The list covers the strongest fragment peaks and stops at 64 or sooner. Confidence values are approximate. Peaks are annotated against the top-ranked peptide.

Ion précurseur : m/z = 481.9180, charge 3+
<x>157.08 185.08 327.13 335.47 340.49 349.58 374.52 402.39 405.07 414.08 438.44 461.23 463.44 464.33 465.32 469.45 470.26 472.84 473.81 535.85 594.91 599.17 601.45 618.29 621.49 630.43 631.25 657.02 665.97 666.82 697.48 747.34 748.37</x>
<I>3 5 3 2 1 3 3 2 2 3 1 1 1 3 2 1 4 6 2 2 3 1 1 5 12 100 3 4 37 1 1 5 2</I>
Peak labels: y5 = 618.29, y6 +E = 747.34, y10^2 = 594.91, y11^2 +A = 630.43, y12^2 +A = 665.97, b2 +LA = 185.08, y8-H2O^2 = 464.33, y11-H2O^2 = 621.49, a2 = 157.08, y6+i = 748.37
Rank 1: LAAKDPTEEDINK, secure, 99%
Modifications: none
Elemental formula: C61H102N16O24
Theoretical neutral mass: 1442.7253 Da
Error: +4.8 ppm
Bond coverage: 5 of 12
Protein match: Large ribosomal subunit protein P2 (BEMITA_LOCUS4854, A0A9P0EZK1)
Location: 12-24
Protein's organism: Bemisia tabaci
Order not shown by the fragments: K4-T7, E9-K13

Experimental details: The sample is from Bemisia tabaci. The sample: material: whole adult insects; medium: cotton seedlings. Digest: trypsin. Run on LTQ Orbitrap Velos. Fragment m/z values are accurate only to about 0.5.